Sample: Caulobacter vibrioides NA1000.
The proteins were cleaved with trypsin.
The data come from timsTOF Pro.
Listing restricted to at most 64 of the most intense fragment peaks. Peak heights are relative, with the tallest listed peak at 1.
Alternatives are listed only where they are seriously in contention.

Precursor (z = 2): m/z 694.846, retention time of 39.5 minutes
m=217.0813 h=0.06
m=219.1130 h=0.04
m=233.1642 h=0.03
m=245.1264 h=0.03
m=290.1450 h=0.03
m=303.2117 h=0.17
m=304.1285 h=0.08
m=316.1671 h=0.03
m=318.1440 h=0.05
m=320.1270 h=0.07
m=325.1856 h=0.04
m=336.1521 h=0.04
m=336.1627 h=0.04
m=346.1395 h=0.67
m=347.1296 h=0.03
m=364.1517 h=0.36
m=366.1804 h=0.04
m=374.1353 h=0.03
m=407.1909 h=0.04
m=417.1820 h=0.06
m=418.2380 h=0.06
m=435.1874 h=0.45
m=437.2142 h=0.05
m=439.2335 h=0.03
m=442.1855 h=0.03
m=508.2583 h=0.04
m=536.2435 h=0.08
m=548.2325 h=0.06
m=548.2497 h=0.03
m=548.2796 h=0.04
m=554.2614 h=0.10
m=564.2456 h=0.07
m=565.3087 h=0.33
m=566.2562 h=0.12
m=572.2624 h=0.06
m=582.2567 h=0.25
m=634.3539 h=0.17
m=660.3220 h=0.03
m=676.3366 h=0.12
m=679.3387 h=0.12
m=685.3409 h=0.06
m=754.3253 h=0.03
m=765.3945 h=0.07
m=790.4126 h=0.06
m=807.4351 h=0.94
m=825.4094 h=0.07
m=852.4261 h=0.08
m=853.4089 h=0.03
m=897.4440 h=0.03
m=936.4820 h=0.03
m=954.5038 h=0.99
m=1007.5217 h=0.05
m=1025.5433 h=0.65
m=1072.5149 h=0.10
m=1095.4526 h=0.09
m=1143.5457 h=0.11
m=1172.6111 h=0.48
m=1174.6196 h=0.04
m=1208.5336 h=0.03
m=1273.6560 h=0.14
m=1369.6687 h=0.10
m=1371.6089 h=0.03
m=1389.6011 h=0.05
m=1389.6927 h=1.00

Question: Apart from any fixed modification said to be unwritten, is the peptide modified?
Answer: No, none.

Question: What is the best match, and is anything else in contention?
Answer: DTFAFIEFDRK [99%]

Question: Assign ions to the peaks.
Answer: {"y2": 303.21, "y3": 418.24, "y4": 565.31, "y6": 807.44, "y7": 954.50, "y8": 1025.54, "y9": 1172.61, "y10": 1273.66, "b2": 217.08, "b3": 364.15, "b4": 435.19, "b5": 582.26, "y4-NH3": 548.28, "y5-H2O": 676.34, "y6-NH3": 790.41, "y7-H2O": 936.48, "y8-H2O": 1007.52, "b3-H2O": 346.14, "b4-H2O": 417.18, "b5-H2O": 564.25, "a3": 336.15, "a4": 407.19, "a5": 554.26, "internal FA": 219.11, "internal FAF": 366.18, "internal EFDR": 548.25}

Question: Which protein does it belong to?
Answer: DNA gyrase subunit B (gyrB, B8GXQ0), residues 190 to 200.

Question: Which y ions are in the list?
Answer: y2, y3, y4, y6, y7, y8, y9 and y10.